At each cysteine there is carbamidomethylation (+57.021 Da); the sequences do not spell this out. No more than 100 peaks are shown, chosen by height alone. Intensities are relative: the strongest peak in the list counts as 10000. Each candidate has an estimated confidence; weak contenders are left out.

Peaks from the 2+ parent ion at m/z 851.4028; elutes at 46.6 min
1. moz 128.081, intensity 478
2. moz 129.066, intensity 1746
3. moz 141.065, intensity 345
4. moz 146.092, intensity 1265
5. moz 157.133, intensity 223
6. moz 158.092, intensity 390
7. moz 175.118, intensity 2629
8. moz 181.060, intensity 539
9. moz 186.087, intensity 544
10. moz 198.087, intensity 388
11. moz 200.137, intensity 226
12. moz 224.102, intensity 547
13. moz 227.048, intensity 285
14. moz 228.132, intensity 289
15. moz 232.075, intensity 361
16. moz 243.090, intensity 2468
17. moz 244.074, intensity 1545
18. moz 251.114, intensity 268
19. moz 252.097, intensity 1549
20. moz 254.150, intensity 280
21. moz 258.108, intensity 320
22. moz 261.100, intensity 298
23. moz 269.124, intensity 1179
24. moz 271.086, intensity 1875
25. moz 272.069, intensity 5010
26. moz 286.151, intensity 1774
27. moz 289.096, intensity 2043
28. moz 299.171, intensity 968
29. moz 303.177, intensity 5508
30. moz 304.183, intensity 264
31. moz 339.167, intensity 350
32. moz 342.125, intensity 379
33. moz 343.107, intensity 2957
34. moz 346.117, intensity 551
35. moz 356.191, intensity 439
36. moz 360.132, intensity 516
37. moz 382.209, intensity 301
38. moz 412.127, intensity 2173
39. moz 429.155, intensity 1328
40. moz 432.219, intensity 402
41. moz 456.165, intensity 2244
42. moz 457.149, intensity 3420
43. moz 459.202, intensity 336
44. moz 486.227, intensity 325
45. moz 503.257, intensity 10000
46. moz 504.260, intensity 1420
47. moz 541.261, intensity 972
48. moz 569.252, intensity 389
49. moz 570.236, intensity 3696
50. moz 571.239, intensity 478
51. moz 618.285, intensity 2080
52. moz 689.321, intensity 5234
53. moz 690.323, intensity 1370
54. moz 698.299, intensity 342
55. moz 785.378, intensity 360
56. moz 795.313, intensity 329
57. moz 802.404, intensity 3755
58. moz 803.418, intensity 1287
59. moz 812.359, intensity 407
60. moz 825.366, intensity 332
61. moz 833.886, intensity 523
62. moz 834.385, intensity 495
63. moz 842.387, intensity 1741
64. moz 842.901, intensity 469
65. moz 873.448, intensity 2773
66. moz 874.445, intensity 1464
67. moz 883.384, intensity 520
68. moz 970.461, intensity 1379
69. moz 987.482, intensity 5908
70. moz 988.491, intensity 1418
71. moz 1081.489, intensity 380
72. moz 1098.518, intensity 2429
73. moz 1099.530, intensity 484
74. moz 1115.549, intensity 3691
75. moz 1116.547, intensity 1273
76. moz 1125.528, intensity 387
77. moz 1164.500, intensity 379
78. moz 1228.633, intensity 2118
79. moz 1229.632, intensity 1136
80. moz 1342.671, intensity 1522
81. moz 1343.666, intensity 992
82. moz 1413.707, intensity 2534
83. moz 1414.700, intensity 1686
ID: QCANLQNAIADAEQR (secure)
Monoisotopic mass: 1700.7900 Da
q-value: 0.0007
Protein: Keratin, type II cytoskeletal 5 (KRT5, P13647)
Organism: Homo sapiens
Fragment assignments: y1 = 175.118, y2 = 303.177, y3 = 432.219, y4 = 503.257, y5 = 618.285, y6 = 689.321, y7 = 802.404, y8 = 873.448, y9 = 987.482, y10 = 1115.549, y11 = 1228.633, y12 = 1342.671, y13 = 1413.707, b2 = 289.096, b3 = 360.132, y1-NH3 = 158.092, y2-NH3 = 286.151, y4-NH3 = 486.227, y7-NH3 = 785.378, y9-NH3 = 970.461, y10-NH3 = 1098.518, b2-H2O = 271.086, b2-NH3 = 272.069, b3-H2O = 342.125, b3-NH3 = 343.107, b4-H2O = 456.165, b4-NH3 = 457.149, b5-H2O = 569.252, b5-NH3 = 570.236, b6-NH3 = 698.299, b8-NH3 = 883.384, a2 = 261.100, precursor-H2O²⁺ = 842.387, AN internal = 186.087, NL internal = 228.132, CA internal = 232.075, EQ internal = 258.108, ANL internal = 299.171, CAN internal = 346.117, NLQ internal = 356.191, CANL internal = 459.202, y2 isotope = 304.183, y4 isotope = 504.260, b5-NH3 isotope = 571.239, y6 isotope = 690.323, y8 isotope = 874.445, y9 isotope = 988.491, y10-NH3 isotope = 1099.530, y10 isotope = 1116.547, y11 isotope = 1229.632, y12 isotope = 1343.666, y13 isotope = 1414.700

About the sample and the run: Sample organism: Homo sapiens. The protease used was trypsin. The mass spectrometer used for acquisition was LTQ Orbitrap Velos.